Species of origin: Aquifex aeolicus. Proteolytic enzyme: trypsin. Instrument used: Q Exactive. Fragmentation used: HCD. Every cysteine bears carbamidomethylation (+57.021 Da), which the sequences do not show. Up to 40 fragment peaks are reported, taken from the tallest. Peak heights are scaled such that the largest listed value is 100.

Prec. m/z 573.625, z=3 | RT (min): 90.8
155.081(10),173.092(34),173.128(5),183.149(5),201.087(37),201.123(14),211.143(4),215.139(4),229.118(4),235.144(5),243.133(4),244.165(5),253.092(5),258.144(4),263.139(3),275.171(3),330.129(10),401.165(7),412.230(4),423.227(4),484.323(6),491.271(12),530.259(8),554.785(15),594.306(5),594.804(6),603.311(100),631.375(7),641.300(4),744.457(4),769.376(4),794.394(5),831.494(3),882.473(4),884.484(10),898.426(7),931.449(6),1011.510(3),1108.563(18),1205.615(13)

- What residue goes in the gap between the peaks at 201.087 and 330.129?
  Gap: 129.042 | Match: glutamate (E) | Residue mass: 129.043

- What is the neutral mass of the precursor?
  A neutral mass of 1717.853 Da follows from (m/z − 1.00728) × 3.

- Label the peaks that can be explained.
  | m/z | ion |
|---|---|
| 173.092 | a2 |
| 183.149 | internal LP-CO |
| 201.087 | b2 |
| 201.123 | internal LD-CO |
| 211.143 | internal LP |
| 215.139 | internal EL-CO |
| 229.118 | internal LD |
| 243.133 | internal EL |
| 258.144 | y2-NH3 |
| 275.171 | y2 |
| 330.129 | b3 |
| 401.165 | b4 |
| 412.230 | y3 |
| 423.227 | internal PPLD |
| 554.785 | y9(2+) |
| 594.306 | y10-H2O(2+) |
| 594.804 | y10-H2O(2+)+i |
| 603.311 | y10(2+) |
| 898.426 | y7 |
| 1011.510 | y8 |
| 1108.563 | y9 |
| 1205.615 | y10 |

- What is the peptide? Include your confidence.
  - AEEALPPLDEELHQK	confident

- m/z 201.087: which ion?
  Ion b2 is the peak at m/z 201.087: the first 2 residues (AE), charge 1+.

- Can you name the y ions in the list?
  y2, y3, y7, y8, y9 and y10.

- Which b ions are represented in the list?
  b2, b3 and b4.